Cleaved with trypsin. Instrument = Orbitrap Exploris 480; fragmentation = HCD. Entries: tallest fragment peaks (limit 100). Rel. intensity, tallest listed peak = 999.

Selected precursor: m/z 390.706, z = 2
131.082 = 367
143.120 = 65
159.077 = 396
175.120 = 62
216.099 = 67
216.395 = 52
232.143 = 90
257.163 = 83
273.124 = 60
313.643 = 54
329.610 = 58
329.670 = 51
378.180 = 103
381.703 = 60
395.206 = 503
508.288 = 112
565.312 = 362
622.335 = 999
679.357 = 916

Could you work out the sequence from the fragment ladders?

The 2+ precursor ion, m/z 390.706, has neutral mass 779.397 Da.

From the C-terminus, the y series, with water plus one proton (19.018) as its origin:
y1 175.120: +156.102 = R
y2 232.143: +57.023 = G
y3 395.206: +163.063 = Y
y4 508.288: +113.082 = L/I
y5 565.312: +57.024 = G
y6 622.335: +57.023 = G
y7 679.357: +57.022 = G
From the final y ion to the whole peptide (MH+): 101.05 = T

Start at 1.007 (a proton) and follow the b series from the N-terminus:
b2 159.077: +158.070 = possibly A + S, or G + T (order not shown)
b3 216.099: +57.022 = G
b4 273.124: +57.025 = G

The spectrum matches TGGGIYGR, whose calculated mass is 779.393 Da. Telling L from I takes more than these masses.

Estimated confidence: confident, 99%
Peaks accounted for: 131.082 [a2], 159.077 [b2], 175.120 [y1], 216.099 [b3], 232.143 [y2], 273.124 [b4], 378.180 [y3-NH3], 381.703 [p-H2O(2+)], 395.206 [y3], 508.288 [y4], 565.312 [y5], 622.335 [y6], 679.357 [y7]